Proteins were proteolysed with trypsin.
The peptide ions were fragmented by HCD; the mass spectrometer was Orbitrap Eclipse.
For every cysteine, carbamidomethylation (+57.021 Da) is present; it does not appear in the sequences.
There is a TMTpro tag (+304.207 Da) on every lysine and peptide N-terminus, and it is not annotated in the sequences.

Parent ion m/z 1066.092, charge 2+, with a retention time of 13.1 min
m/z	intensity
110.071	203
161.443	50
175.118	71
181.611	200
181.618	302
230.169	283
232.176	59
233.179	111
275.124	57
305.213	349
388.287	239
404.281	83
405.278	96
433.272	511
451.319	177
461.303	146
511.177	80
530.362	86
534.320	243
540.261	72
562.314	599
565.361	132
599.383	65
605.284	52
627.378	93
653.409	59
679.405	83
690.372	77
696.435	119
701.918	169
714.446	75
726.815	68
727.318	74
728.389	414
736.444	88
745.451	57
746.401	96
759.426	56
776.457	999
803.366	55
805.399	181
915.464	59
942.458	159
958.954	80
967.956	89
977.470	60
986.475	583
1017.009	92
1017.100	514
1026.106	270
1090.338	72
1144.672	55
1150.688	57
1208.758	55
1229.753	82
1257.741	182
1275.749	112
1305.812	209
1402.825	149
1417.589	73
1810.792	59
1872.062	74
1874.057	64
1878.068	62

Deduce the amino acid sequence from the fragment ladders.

The neutral mass calculated from the precursor m/z 1066.092 and charge 2+ is 2130.169 Da.

We read the y series from the C-terminus, starting from water plus a proton (19.018):
y1 451.319: +432.301 = K(+304.21)
y2 565.361: +114.042 = N
y3 679.405: +114.044 = N
y4 776.457: +97.052 = P
y5 1208.758: +432.301 = K(+304.21)
y6 1305.812: +97.054 = P
Gap from the last y ion to MH+: 825.36 = a stretch that the mass alone does not identify

Series: b; read from: N-terminus; start: a proton (1.007):
b1 433.272: +432.265 = Q with the terminal +304.21
b2 562.314: +129.042 = E

The complement of y 1305.812 lies 264.06 from b 562.314: a stretch that the mass alone does not identify

So far the sequence reads QE<gap 264.06>PKPNNK, with masses in place of the unread parts.

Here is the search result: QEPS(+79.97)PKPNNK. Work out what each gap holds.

264.06 Da is PS(+79.97), whose residues add up to 264.051.
Calculated mass 2130.166 Da; observed 2130.169 Da.

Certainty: near certain
Interpreted peaks:
451.319  y1 +K
565.361  y2 +N
679.405  y3 +N
776.457  y4 +P
1208.758  y5 +K
1305.812  y6 +P
653.409  y6++
433.272  b1 +Q
562.314  b2 +E
759.426  y4-NH3
736.444  y8-H3PO4++
728.389  b4-H3PO4
1257.741  b6-H3PO4
405.278  a1
534.320  a2
1017.100  precursor-H3PO4++
530.362  int PK
305.213  whole tag